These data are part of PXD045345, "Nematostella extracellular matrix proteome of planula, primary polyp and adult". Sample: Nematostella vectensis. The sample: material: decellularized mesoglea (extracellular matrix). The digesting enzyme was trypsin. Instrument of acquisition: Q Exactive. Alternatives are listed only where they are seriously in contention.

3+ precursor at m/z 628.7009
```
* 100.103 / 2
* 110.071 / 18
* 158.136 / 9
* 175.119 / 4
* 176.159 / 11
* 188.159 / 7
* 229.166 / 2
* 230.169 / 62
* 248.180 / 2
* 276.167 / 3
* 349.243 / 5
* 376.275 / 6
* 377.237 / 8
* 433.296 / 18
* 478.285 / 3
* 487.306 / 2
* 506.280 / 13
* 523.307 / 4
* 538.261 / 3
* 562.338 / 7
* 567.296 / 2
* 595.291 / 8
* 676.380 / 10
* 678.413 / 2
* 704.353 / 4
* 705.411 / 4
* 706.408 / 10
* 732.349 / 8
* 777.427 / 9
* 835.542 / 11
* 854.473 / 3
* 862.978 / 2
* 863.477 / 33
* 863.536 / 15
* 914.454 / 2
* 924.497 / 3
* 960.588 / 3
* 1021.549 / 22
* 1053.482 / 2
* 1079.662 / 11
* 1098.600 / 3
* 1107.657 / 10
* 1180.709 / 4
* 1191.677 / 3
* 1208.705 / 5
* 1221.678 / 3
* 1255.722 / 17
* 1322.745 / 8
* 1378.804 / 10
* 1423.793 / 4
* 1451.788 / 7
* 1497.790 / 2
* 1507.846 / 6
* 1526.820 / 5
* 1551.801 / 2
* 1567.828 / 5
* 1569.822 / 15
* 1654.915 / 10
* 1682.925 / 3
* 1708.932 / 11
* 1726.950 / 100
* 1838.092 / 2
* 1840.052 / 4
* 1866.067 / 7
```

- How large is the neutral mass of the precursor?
  1883.081 Da, the result of (m/z minus 1.00728) times 3.

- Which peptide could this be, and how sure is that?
  [TMT6plex]-FEK[TMT6plex]PFTNEGK[TMT6plex] (prob. 99%)

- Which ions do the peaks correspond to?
  y1+ +K[TMT6plex] 376.275
y2+ +G 433.296
y3+ +E 562.338
y4+ +N 676.380
y5+ +T 777.427
y6+ +F 924.497
y7+ +P 1021.549
y8+ +K[TMT6plex] 1378.804
y9+ +E 1507.846
b1+ +[TMT6plex]-F 377.237
b2+ +E 506.280
b3+ +K[TMT6plex] 863.536
b4+ +P 960.588
b5+ +F 1107.657
b6+ +T 1208.705
b7+ +N 1322.745
b8+ +E 1451.788
b6-NH3+ 1191.677
a1+ 349.243
a2+ 478.285
a3+ 835.542
a5+ 1079.662
a6+ 1180.709
a8+ 1423.793
tag ion 230.169

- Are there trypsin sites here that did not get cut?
  Count: 0.

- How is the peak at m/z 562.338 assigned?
  The peak at m/z 562.338 is y3+: the last 3 residues (EGK), charge 1+.